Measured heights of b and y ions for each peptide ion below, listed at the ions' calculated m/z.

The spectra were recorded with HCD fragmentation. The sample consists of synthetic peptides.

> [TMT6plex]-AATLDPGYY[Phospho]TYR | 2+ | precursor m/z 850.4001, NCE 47
175.119/83 = y1
301.207/100 = b1
338.182/27 = y2
372.244/70 = b2
439.230/9 = y3
473.292/62 = b3
586.376/14 = b4
701.403/62 = b5
845.323/3 = y5
855.477/9 = b7
999.397/28 = y7

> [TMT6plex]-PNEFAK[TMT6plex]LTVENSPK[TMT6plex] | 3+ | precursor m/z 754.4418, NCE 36
376.276/97 = y1
441.266/8 = b2
473.328/100 = y2
560.361/19 = y3
570.308/19 = b3
573.340/42 = b6^2+
629.882/25 = b7^2+
674.403/31 = y4
680.405/44 = b8^2+
717.377/14 = b4
729.940/22 = b9^2+
737.456/11 = y9^2+
772.974/11 = y10^2+
788.414/14 = b5
794.461/33 = b10^2+
803.446/36 = y5
846.508/14 = y11^2+
851.482/22 = b11^2+
894.998/14 = b12^2+
902.514/17 = y6
968.051/8 = y13^2+
1003.562/14 = y7
1116.646/6 = y8

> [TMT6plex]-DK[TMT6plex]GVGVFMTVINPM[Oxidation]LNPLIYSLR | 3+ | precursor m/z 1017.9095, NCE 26
375.235/3 = y3
507.821/3 = b6^2+
538.298/9 = y4
581.355/6 = b7^2+
646.875/10 = b8^2+
651.382/3 = y5
666.871/31 = y11^2+
697.399/36 = b9^2+
723.892/10 = y12^2+
746.934/73 = b10^2+
803.476/69 = b11^2+
860.497/100 = b12^2+
861.519/19 = y7
909.023/3 = b13^2+
975.562/11 = y8
982.541/6 = b14^2+
1014.635/3 = b6
1039.083/7 = b15^2+
1088.646/6 = y9
1096.105/13 = b16^2+
1161.703/1 = b7
1201.173/3 = b18^2+
1235.682/3 = y10
1257.715/7 = b19^2+
1292.744/1 = b8
1332.734/53 = y11
1339.247/3 = b20^2+
1382.763/7 = b21^2+
1393.791/4 = b9
1446.777/29 = y12
1492.860/7 = b10
1559.861/14 = y13
1605.944/7 = b11
1658.930/1 = y14
1719.987/9 = b12

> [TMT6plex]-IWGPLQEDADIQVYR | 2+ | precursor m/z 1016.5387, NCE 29
175.119/17 = y1
338.182/9 = y2
343.254/100 = b1
437.251/3 = y3
529.334/65 = b2
565.309/11 = y4
586.355/40 = b3
678.393/95 = y5
683.408/3 = b4
723.865/7 = y12^2+
752.376/4 = y13^2+
793.420/3 = y6
796.492/12 = b5
845.415/24 = y14^2+
864.457/67 = y7
924.550/16 = b6
979.484/17 = y8
1053.593/15 = b7
1108.527/15 = y9
1168.620/43 = b8
1236.585/12 = y10
1239.657/3 = b9
1354.684/73 = b10
1446.722/31 = y12
1467.768/9 = b11
1503.744/59 = y13
1595.827/3 = b12
1689.823/81 = y14
1694.895/7 = b13
1857.958/7 = b14